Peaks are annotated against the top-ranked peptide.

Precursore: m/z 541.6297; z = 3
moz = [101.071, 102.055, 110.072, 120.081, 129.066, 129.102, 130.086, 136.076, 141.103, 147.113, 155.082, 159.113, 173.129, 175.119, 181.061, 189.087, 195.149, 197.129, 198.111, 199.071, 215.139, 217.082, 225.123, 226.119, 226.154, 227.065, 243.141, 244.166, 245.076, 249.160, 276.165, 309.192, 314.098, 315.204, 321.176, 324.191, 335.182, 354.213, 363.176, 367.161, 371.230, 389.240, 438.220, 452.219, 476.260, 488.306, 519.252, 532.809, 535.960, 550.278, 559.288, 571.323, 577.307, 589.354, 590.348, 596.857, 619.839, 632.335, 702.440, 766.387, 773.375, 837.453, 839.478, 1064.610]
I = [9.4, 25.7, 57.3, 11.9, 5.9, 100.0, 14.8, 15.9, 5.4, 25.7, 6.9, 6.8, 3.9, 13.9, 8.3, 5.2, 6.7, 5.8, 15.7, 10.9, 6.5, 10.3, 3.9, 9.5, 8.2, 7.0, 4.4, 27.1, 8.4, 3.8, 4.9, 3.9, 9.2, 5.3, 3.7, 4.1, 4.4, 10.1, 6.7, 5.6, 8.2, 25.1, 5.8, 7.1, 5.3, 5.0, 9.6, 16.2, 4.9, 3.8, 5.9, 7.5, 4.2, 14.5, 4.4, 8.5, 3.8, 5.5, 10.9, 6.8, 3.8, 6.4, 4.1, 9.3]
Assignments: 102.055 [a1]; 110.072 [imm. H]; 129.102 [y1-H2O]; 130.086 [y1-NH3]; 147.113 [y1]; 217.082 [a2]; 226.119 [int. PGA]; 227.065 [b2-H2O]; 245.076 [b2]; 314.098 [b3-H2O]; 315.204 [int. SVK]; 354.213 [int. KPGA]; 363.176 [int. PGAH]; 371.230 [y2-H2O]; 389.240 [y2]; 452.219 [b9-H2O²⁺]; 476.260 [int. PGAHL]; 488.306 [y3]; 532.809 [y9²⁺]; 535.960 [prec-NH3³⁺]; 559.288 [b11-H2O²⁺]; 577.307 [int. PGAHLT]; 589.354 [y4]; 596.857 [y10²⁺]; 702.440 [y5]; 1064.610 [y9]
Sequences that fit: {"EDSVKPGAHLTVK(+114.03)K": 0.90}
PTMs: glutarylation on K13
Formula: C71H119N19O24
Theoretical neutral mass: 1621.8675 Da
Bonds covered: 8 of 13
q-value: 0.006
Source protein: Heterogeneous nuclear ribonucleoprotein A3 (HNRNPA3, P51991)
Residues: 114-127
Organism: Homo sapiens

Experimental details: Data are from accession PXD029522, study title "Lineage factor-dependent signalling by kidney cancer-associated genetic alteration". The sample derives from Homo sapiens. Conditions of this sample: material: cells; health: clear cell renal cell carcinoma; treatment: anti-HIF2A pull-down. The proteins were cleaved with trypsin. The spectra come from Q Exactive, and fragmentation was by HCD.